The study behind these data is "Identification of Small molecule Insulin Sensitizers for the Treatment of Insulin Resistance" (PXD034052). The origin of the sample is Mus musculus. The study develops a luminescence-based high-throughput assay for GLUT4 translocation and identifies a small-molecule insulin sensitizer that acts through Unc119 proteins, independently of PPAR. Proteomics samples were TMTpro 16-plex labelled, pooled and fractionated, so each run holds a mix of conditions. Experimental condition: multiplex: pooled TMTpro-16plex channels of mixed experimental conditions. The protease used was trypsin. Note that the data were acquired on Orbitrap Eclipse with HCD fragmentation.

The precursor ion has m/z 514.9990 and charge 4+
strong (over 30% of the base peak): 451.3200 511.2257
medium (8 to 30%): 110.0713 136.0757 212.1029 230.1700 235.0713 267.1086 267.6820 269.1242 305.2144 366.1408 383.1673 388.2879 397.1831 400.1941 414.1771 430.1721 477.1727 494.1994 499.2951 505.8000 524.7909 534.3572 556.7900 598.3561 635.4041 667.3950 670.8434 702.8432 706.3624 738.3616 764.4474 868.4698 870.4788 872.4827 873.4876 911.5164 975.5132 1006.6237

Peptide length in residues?
Number of residues: 15.

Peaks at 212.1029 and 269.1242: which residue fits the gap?
A difference of 57.0213 is observed; it matches glycine (G), residue mass 57.0215.

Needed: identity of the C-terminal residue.
It is lysine (K).

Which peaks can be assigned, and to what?
451.32  y1
511.23  b5
110.07  imm(H)
305.21  tag ion
136.08  imm(Y)
269.12  b3
430.17  YEH internal
383.17  b4
911.52  y5-CH4SO
494.20  b5-NH3
556.79  y6++
764.45  y4-CH4SO
397.18  PGNQ internal
598.36  y2
534.36  y2-CH4SO
212.10  b2
738.36  y9++
524.79  y6-CH4SO++
267.11  EH internal
635.40  y3-CH4SO
670.84  y8-CH4SO++
975.51  y5
702.84  y8++
366.14  b4-NH3
414.18  EHF internal
706.36  y9-CH4SO++

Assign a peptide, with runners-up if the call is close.
NPGNQAAYEHFETM[+15.9949]K[+304.2071]
How sure: 0.99

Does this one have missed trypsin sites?
None present.

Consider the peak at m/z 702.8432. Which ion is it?
Identity of m/z 702.8432: y8++ - the last 8 residues (YEHFETMK), charge 2+.

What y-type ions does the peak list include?
y1, y2, y5, y6, y8 and y9.

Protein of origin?
Vinculin (Vcl, Q64727), residues 685 to 699.